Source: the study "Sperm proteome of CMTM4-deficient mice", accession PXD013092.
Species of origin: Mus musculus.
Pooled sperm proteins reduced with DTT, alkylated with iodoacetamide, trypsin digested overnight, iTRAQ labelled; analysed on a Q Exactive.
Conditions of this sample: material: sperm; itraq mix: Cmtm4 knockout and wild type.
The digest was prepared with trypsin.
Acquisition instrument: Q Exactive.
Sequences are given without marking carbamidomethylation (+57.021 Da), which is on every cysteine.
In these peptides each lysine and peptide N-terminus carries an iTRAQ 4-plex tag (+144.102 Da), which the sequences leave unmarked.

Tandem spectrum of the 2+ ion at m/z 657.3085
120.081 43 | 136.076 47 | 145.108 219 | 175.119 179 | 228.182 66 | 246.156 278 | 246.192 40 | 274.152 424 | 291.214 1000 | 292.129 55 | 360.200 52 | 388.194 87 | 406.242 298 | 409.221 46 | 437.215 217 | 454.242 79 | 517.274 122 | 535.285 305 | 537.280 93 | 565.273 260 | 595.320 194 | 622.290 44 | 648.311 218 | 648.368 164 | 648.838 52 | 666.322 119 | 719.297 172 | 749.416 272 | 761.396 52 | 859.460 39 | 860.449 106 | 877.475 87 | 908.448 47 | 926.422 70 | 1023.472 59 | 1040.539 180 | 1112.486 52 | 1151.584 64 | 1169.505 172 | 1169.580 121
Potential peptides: {"GGESEDFSSVR": "good"}
Calculated monoisotopic mass: 1312.6017 Da; Precursor mass error: +0.6 ppm; Share of listed intensity explained: 17%; Taxon: Mus musculus; Observed mass: 1312.602 Da
Fragment annotation:
120.081 43 (F immonium) | 136.076 47 (none) | 145.108 219 (intact tag) | 175.119 179 (y1) | 228.182 66 (none) | 246.156 278 (none) | 246.192 40 (none) | 274.152 424 (none) | 291.214 1000 (none) | 292.129 55 (none) | 360.200 52 (a3) | 388.194 87 (b3) | 406.242 298 (none) | 409.221 46 (none) | 437.215 217 (none) | 454.242 79 (none) | 517.274 122 (none) | 535.285 305 (none) | 537.280 93 (none) | 565.273 260 (none) | 595.320 194 (y5) | 622.290 44 (none) | 648.311 218 (none) | 648.368 164 (none) | 648.838 52 (none) | 666.322 119 (none) | 719.297 172 (b6) | 749.416 272 (none) | 761.396 52 (none) | 859.460 39 (none) | 860.449 106 (none) | 877.475 87 (none) | 908.448 47 (none) | 926.422 70 (y8) | 1023.472 59 (none) | 1040.539 180 (none) | 1112.486 52 (y10) | 1151.584 64 (none) | 1169.505 172 (none) | 1169.580 121 (none)